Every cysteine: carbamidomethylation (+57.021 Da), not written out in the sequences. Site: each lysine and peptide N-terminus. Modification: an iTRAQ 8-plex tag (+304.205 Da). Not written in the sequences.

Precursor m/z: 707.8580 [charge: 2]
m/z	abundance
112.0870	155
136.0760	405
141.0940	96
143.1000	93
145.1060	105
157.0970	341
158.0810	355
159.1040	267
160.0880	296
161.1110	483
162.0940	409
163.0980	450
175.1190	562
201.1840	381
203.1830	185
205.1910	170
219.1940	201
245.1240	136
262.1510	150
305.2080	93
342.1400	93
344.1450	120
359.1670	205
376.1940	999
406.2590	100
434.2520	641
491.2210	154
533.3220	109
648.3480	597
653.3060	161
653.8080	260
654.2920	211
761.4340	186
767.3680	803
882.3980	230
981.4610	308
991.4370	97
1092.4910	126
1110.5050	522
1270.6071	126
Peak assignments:
m/z 175.1190: y1
m/z 262.1510: y2
m/z 376.1940: y3
m/z 491.2210: y4
m/z 767.3680: y6
m/z 882.3980: y7
m/z 981.4610: y8
m/z 434.2520: b1
m/z 533.3220: b2
m/z 648.3480: b3
m/z 761.4340: b4
m/z 245.1240: y2-NH3
m/z 359.1670: y3-NH3
m/z 406.2590: a1
m/z 112.0870: immonium R-NH3
m/z 136.0760: immonium Y
ID: Q[+0.9840]VDLYDNSR
Probability correct: 0.99
Theoretical neutral mass: 1413.7043 Da | Error: -2.0 ppm | Explained intensity: 50% | Bonds covered: 8 of 8 | Order not fixed by the main ion series: none

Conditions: Source species: Phaeodactylum tricornutum. Digest: trypsin. The instrument used was LTQ Orbitrap Velos.